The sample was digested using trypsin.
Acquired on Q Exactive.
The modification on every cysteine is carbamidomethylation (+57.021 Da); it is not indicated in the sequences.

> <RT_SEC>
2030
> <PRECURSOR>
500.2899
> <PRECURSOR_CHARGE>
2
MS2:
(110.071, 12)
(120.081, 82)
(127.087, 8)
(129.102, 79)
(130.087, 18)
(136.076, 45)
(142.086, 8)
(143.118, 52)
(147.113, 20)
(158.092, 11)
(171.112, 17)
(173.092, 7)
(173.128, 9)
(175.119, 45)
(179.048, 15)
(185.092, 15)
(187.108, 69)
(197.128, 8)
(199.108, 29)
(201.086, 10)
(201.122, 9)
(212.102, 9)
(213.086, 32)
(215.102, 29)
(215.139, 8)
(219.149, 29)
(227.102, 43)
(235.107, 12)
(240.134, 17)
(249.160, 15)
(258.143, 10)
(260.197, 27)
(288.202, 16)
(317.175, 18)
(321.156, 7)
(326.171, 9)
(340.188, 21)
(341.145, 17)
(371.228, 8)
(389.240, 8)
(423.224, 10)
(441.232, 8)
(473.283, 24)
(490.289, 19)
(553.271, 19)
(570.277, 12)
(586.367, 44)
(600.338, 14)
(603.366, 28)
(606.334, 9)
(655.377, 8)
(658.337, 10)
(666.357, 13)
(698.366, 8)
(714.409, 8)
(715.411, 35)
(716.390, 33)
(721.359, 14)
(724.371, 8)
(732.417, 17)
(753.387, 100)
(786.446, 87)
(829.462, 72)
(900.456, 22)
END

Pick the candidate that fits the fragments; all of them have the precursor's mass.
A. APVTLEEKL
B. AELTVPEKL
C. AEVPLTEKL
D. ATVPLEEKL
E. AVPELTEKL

AVPELTEKL (E). For the b and y ions, the match counts are 3 for A, 3 for B, 5 for C, 3 for D and 7 for E.

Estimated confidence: confident, 99%
Peak assignments: 143.118 a2, 171.112 b2, 260.197 y2, 371.228 y3-H2O, 389.240 y3, 490.289 y4, 603.366 y5, 714.409 y6-H2O, 732.417 y6, 829.462 y7
Further peaks fit a co-eluting peptide: DVAELANIR, charge 2, m/z 500.78; its peaks: 175.119 y1, 215.102 b2, 288.202 y2, 473.283 y4, 586.367 y5, 715.411 y6, 786.446 y7